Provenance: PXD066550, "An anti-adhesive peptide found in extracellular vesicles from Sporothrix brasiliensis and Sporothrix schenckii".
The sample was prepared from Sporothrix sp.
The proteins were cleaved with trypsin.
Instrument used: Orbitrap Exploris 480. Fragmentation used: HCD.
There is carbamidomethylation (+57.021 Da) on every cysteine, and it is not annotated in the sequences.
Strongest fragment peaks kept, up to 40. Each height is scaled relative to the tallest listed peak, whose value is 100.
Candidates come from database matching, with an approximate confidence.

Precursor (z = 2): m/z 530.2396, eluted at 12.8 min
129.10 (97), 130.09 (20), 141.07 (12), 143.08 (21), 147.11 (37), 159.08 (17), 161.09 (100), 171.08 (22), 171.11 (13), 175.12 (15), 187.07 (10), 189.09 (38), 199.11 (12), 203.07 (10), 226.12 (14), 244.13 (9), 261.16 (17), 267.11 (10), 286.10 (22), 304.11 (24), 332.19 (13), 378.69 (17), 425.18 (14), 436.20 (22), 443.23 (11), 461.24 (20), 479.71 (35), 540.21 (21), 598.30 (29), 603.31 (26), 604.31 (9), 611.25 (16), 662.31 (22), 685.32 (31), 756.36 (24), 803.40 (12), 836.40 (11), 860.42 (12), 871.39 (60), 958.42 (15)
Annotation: {"147.11": "y1 +K", "261.16": "y2 +N", "332.19": "y3 +A", "461.24": "y4 +E", "598.30": "y5 +H", "685.32": "y6 +S", "756.36": "y7 +A", "378.69": "y7^2+", "871.39": "y8 +D", "436.20": "y8^2+", "958.42": "y9 +S", "479.71": "y9^2+", "189.09": "b2 +TS", "304.11": "b3 +D", "129.10": "y1-H2O", "130.09": "y1-NH3", "244.13": "y2-NH3", "443.23": "y4-H2O", "171.08": "b2-H2O", "286.10": "b3-H2O", "161.09": "a2", "141.07": "AS-H2O internal", "159.08": "AS internal", "187.07": "DA internal", "203.07": "SD internal", "267.11": "HE internal", "425.18": "ASHE internal"}
Sequences that fit:
  TSDASHEANK (confident, 99%)
Modifications: none; Chemical formula: C41H66N14O19; Share of listed intensity explained: 78%; Bonds covered: 9 of 9; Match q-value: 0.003; Peptide ends: one end was not made by the enzyme; Order not shown by the fragments: none